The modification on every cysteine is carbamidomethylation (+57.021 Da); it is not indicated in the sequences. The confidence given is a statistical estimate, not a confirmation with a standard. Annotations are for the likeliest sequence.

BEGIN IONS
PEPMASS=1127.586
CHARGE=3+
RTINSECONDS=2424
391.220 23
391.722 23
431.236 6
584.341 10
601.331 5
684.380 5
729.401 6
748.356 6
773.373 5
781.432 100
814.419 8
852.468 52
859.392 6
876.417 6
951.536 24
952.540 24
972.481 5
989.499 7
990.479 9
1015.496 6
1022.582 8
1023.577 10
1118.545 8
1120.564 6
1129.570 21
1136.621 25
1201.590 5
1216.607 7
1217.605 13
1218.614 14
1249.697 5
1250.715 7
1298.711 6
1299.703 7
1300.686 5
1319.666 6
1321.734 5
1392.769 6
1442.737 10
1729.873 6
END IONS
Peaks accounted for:
| m/z | ion |
|---|---|
| 431.236 | y5 |
| 684.380 | y8 +PGV |
| 781.432 | y9 +P |
| 391.220 | y9 2+ |
| 852.468 | y10 +A |
| 951.536 | y11 +V |
| 1022.582 | y12 +A |
| 1136.621 | y13 +N |
| 1249.697 | y14 +I |
| 748.356 | b6 |
| 876.417 | b8 +GA |
| 989.499 | b9 +L |
| 1118.545 | b10 +E |
| 1217.605 | b11 +V |
| 859.392 | b8-NH3 |
| 972.481 | b9-NH3 |
| 952.540 | y11 M+1 |
| 1023.577 | y12 M+1 |
| 1218.614 | b11 M+1 |
Possible peptides: {"YLDENLGALEVTLTDQDVAAINAVAPPGVAAGGR": 0.90}
Modifications: none
Chemical formula: C147H238N40O51
Theoretical neutral mass: 3379.7260 Da
Intensity explained: 67%
Bond coverage: 13 of 33
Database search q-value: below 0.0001
Measured neutral mass: 3379.736 Da
Order taken from the database: Y1-L6, G7-A8, T12-A20, P27-V29, A30-R34

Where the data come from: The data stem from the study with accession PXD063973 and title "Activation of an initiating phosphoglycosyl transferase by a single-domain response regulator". Derived from Myxococcus xanthus DK 1622. Sample conditions: strain: DK1622 background; material: cells. Peptides were generated by digestion with trypsin. MS instrument: Orbitrap Exploris 480 | fragmentation: HCD.